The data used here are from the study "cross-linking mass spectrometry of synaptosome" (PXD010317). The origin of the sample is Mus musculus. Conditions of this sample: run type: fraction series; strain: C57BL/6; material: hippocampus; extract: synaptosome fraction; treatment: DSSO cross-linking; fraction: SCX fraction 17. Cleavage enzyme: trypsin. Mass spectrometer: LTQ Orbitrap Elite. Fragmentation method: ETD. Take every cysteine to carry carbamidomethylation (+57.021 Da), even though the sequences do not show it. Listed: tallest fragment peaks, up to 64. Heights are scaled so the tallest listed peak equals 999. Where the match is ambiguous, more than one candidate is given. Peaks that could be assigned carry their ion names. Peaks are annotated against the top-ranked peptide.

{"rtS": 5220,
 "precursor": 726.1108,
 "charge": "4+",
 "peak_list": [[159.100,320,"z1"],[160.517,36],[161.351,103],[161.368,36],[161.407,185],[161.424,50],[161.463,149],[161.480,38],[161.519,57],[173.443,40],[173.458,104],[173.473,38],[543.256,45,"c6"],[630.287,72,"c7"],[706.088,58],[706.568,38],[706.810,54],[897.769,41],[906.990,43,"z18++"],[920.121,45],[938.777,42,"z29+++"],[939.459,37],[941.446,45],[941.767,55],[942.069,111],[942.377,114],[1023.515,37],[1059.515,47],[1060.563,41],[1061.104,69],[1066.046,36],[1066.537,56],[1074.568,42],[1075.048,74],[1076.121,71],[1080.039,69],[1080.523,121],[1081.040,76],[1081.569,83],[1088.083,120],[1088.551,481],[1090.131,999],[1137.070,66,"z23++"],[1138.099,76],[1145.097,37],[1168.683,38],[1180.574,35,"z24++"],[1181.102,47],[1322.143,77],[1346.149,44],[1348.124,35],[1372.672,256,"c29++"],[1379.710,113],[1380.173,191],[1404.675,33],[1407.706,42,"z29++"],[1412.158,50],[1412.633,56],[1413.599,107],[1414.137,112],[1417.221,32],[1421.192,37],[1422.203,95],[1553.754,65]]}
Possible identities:
#1 AGDQPGSSSSQASPGLLSFSAPSGSRPGRR - 60%
Precursor neutral mass: 2900.414 Da